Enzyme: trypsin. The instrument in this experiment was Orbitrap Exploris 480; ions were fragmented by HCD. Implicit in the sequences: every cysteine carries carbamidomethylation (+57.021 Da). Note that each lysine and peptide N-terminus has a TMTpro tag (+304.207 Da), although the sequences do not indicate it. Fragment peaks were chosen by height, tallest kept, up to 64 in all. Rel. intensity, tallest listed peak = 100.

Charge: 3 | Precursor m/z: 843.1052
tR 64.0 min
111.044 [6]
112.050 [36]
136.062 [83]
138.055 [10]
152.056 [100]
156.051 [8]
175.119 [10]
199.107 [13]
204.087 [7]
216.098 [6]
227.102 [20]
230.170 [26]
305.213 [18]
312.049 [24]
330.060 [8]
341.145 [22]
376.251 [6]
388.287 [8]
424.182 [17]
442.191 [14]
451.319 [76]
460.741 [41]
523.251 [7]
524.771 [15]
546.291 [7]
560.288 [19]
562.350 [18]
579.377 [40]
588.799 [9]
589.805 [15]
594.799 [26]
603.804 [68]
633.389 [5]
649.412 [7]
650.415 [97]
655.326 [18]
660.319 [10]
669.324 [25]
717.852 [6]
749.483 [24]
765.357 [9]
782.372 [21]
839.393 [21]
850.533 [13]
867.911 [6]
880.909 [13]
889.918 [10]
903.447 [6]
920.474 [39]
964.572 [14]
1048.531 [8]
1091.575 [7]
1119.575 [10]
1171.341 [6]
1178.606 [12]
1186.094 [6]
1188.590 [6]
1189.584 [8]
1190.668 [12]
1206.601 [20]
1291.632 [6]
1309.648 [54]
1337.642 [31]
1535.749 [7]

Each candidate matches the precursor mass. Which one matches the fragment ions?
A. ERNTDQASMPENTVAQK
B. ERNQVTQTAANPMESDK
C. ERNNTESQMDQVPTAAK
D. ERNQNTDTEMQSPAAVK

Candidate A, ERNTDQASMPENTVAQK.

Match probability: 99%
Peak labels: 650.415 is y3, 451.319 is y1, 603.804 is b8²⁺, 1309.648 is a9, 460.741 is b5²⁺, 579.377 is y2, 920.474 is b5, 1337.642 is b9, 594.799 is b8-H2O²⁺, 669.324 is b9²⁺, 749.483 is y4, 341.145 is internal PEN, 839.393 is b12²⁺, 782.372 is b11²⁺, 227.102 is internal PE, 1206.601 is b8, 560.288 is b7²⁺, 305.213 is intact tag, 562.350 is y2-NH3, 524.771 is b6²⁺, 964.572 is y6, 442.191 is internal PENT, 199.107 is internal PE-CO, 850.533 is y5, 880.909 is b13-H2O²⁺, 1178.606 is a8, 1190.668 is y8, 1119.575 is b7, 660.319 is b9-H2O²⁺, 889.918 is b13²⁺, 1189.584 is b8-NH3, 1048.531 is b6, 1091.575 is a7, 1188.590 is b8-H2O, 717.852 is b10²⁺, 903.447 is b5-NH3, 216.098 is internal NT, 633.389 is y3-NH3